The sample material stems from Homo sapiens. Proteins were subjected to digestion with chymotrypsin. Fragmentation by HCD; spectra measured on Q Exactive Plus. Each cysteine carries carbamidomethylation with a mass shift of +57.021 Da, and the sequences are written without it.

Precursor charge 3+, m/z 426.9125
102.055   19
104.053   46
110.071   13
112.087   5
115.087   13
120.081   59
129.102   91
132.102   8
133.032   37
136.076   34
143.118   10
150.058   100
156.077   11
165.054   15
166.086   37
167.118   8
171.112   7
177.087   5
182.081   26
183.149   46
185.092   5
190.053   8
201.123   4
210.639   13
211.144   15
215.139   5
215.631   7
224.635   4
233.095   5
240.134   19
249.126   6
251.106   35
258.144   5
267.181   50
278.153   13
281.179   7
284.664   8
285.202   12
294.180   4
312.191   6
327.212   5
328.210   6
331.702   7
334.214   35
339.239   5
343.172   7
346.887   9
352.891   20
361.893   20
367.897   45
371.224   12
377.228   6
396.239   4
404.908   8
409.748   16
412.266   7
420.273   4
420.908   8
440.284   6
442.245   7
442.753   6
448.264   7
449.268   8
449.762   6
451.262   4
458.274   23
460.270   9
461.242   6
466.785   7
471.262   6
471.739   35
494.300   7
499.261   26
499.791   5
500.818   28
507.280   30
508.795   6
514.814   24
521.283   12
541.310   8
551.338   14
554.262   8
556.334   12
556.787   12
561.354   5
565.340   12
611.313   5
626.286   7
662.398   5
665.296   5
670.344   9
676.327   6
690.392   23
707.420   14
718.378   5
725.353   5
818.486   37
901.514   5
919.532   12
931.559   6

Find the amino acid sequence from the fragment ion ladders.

The precursor is at m/z 426.9125, its charge is 3+, and its neutral mass is 1277.716 Da.

y-ion ladder, read starting at the C-terminus, from H2O plus a proton (19.018):
y1 150.058: +131.040 = M
y2 251.106: +101.048 = T
y4 461.242: +210.136 = possibly L/I + P (order not shown)
y6 718.378: +257.136 = possibly A + W, or E + K, or R + T (order not shown)
Taking the last y ion from MH+ leaves 560.34 = a gap of unknown composition

Starting from a proton (1.007), the b series reads from the N-terminus:
b2 285.202: +284.195 = possibly K + R (order not shown)
b3 448.264: +163.062 = Y
b4 561.354: +113.090 = L/I
b5 690.392: +129.038 = E
b6 818.486: +128.094 = K

Putting the steps together: (284.195 Da)YLEK(210.136 Da)TM. This is not a full sequence. L = Leu or Ile.

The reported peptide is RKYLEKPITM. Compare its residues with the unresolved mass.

284.195 Da is RK, whose residues add up to 284.196.
210.136 Da is PI, whose residues add up to 210.137.
The whole peptide comes to 1277.717 Da, against 1277.716 measured.

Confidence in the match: secure
Identified fragments: immonium E 102.055; immonium M 104.053; immonium R-NH3 112.087; immonium Y 136.076; y1 150.058; b3-H2O^2+ 215.631; b3^2+ 224.635; y2-H2O 233.095; y2 251.106; b4^2+ 281.179; b2 285.202; internal-PIT-H2O 294.180; internal-PIT 312.191; internal-KPI 339.239; b6^2+ 409.748; a3 420.273; prec-H2O^3+ 420.908; internal-KPIT 440.284; b3 448.264; b7-H2O^2+ 449.268; b7-NH3^2+ 449.762; b7^2+ 458.274; y4 461.242; b8^2+ 514.814; b9-H2O^2+ 556.334; b4 561.354; b9^2+ 565.340; a5 662.398; b5 690.392; y6 718.378; b6 818.486